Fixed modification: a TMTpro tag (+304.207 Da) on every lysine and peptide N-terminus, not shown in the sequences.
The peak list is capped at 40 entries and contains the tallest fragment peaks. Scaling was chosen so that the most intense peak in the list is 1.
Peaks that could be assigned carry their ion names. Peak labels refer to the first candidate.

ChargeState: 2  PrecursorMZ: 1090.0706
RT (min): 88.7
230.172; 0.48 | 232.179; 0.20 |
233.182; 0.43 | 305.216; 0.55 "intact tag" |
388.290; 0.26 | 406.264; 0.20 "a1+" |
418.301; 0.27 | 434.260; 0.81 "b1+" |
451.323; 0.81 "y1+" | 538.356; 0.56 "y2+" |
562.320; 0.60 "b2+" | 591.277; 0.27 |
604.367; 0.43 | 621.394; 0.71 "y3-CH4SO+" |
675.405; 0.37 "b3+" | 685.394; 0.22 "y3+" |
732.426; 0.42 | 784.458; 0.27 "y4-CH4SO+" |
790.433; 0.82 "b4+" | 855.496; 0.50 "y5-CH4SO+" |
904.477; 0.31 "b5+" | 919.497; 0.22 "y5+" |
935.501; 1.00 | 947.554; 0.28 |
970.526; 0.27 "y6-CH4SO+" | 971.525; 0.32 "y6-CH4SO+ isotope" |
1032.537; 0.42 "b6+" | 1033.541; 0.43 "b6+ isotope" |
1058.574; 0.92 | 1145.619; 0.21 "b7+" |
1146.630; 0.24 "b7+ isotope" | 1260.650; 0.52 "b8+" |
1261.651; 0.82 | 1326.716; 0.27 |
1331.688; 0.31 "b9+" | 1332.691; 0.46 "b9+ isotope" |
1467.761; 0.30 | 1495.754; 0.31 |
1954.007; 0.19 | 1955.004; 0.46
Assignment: EQLDNQLDAYM[Oxidation]SK (99%)
Modified residues: oxidation on M11; Theoretical neutral mass: 2178.1124 Da; Organism: Mus musculus; Observed mass: 2178.127 Da

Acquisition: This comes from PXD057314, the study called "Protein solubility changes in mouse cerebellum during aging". The sample was obtained from Mus musculus. Experimental condition: run type: fraction series; material: cerebellum; fraction: 54. The proteins were cleaved with trypsin. Instrument: Orbitrap Exploris 480; fragmentation: HCD.